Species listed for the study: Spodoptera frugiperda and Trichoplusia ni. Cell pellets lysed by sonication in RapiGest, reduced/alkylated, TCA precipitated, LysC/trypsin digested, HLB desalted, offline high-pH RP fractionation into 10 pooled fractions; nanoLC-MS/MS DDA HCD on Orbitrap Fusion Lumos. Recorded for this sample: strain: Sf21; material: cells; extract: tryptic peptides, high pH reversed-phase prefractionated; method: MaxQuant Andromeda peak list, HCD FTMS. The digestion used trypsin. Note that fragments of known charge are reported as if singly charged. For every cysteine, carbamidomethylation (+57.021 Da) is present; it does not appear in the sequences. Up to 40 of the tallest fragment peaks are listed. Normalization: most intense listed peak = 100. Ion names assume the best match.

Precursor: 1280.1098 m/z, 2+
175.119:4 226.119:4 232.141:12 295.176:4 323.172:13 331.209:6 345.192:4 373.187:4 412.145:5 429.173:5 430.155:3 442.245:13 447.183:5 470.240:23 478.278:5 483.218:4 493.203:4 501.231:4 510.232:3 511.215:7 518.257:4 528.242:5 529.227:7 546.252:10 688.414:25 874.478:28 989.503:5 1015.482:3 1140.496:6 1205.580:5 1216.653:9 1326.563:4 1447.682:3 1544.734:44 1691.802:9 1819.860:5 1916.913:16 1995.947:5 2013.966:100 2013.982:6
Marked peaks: 175.12 y1 | 232.14 y2 | 331.21 y3 | 478.28 y4 | 688.41 y6 | 874.48 y8 | 989.50 y9 | 1205.58 y11 | 1447.68 y14 | 1544.73 y15 | 1691.80 y16 | 1819.86 y18 | 1916.91 y19 | 2013.97 y20 | 447.18 b5 | 546.25 b6 | 1015.48 b11 | 1995.95 y20-H2O | 429.17 b5-H2O | 430.16 b5-NH3 | 528.24 b6-H2O | 529.23 b6-NH3 | 518.26 a6 | 226.12 internal PGA | 323.17 internal PPGA | 373.19 internal PGAF | 470.24 internal PPGAF
Matches:
* TSGSNVPPGAFPGGQSEDGEPLFVGR (0.99)
Modifications: none
Elemental formula: C111H167N31O39
Calculated mass: 2558.2037 Da
Explained intensity: 83%
Bonds covered: 15 of 25
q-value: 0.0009
Neutral mass: 2558.205 Da
Residues the ladder does not order: T1-N5, G9-A10, G13-Q15, S16-E17, G19-E20, P21-L22